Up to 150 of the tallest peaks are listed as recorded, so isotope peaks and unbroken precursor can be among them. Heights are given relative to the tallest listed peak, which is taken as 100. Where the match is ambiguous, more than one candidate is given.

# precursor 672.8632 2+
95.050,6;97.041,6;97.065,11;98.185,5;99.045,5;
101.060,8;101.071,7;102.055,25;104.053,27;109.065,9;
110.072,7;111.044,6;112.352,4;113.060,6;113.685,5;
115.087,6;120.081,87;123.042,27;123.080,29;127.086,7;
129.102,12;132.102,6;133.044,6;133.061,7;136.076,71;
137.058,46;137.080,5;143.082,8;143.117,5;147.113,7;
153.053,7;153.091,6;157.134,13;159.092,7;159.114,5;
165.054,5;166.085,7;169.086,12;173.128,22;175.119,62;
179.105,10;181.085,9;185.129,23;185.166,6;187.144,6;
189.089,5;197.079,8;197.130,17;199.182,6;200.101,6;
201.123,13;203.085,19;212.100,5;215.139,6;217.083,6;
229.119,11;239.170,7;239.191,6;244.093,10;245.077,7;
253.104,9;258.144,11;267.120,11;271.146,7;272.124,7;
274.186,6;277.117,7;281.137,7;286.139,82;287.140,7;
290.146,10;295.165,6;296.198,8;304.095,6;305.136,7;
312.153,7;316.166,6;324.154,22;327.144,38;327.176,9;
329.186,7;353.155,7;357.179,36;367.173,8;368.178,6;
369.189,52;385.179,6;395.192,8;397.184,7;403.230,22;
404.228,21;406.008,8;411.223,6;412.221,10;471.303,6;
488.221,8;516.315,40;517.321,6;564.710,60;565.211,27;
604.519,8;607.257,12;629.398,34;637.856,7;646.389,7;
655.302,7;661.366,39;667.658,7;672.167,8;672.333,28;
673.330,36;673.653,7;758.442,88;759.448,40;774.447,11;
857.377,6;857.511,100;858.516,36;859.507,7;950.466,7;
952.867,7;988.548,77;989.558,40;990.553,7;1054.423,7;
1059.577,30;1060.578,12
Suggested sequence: GDLAMVELLLDR
Posterior probability: 0.99
Theoretical neutral mass: 1343.7119 Da
Explained intensity: 38%
From protein: Kinase, NEK (GL50803_0016967, A8B932)
Protein positions: 733-744
Species: Giardia intestinalis
Measured neutral mass: 1343.712 Da
Residues whose order the peaks leave open: G1-L3
Peak identities: 102.06: imm(E) | 104.05: imm(M) | 175.12: y1 | 258.14: a3 | 286.14: b3 | 287.14: b3 M+1 | 290.15: y2 | 357.18: b4 | 403.23: y3 | 488.22: b5 | 516.32: y4 | 517.32: y4 M+1 | 629.40: y5 | 758.44: y6 | 759.45: y6 M+1 | 857.51: y7 | 858.52: y7 M+1 | 988.55: y8 | 989.56: y8 M+1 | 990.55: y8 M+2 | 1059.58: y9 | 1060.58: y9 M+1

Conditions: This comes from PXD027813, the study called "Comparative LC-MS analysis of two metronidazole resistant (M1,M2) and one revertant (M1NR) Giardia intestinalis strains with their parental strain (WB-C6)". The sample derives from Giardia lamblia ATCC 50803. Recorded for this sample: material: trophozoite cells; medium: TYI-S-33; strain: WB-C6; genotype: parental, metronidazole sensitive. Digestion was done with trypsin. Data were collected with HCD fragmentation on Q Exactive Plus.